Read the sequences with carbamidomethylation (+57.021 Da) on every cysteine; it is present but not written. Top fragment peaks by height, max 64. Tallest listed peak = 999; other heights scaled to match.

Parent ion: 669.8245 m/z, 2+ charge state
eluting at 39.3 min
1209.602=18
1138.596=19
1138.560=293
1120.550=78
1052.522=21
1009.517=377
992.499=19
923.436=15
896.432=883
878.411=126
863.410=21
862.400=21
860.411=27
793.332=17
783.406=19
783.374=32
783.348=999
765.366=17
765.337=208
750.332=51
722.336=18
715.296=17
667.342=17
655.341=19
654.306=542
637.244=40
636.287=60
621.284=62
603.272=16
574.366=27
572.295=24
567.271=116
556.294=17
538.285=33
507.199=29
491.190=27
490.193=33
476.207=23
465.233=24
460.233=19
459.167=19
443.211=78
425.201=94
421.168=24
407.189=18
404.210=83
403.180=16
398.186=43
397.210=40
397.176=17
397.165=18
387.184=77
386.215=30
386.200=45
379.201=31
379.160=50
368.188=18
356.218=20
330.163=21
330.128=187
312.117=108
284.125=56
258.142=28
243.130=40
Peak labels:
y3	404.21
y4	567.27
y5	654.31
y6	783.35
y7	896.43
y8	1009.52
y9	1138.56
y10	1209.60
b3	330.13
b4	443.21
b5	556.29
y2-H2O	258.14
y3-H2O	386.20
y3-NH3	387.18
y6-H2O	765.34
y7-H2O	878.41
y8-NH3	992.50
y9-H2O	1120.55
b3-H2O	312.12
b4-H2O	425.20
b5-H2O	538.29
internal EL	243.13
internal LES	330.16
internal ELL	356.22
internal SYQ	379.16
internal YQE	421.17
Interpretation: EAELLESYQEK
Reliability: almost certain, 99%
Monoisotopic mass: 1337.6351 Da; Intensity explained: 82%; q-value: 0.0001; Protein match: Prothrombin (f2, A0A8C9Y2Z2); Residues: 355-365; Precursor neutral mass: 1337.634 Da

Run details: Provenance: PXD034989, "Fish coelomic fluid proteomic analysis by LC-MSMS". Proteins were digested with trypsin. Instrument: timsTOF Pro.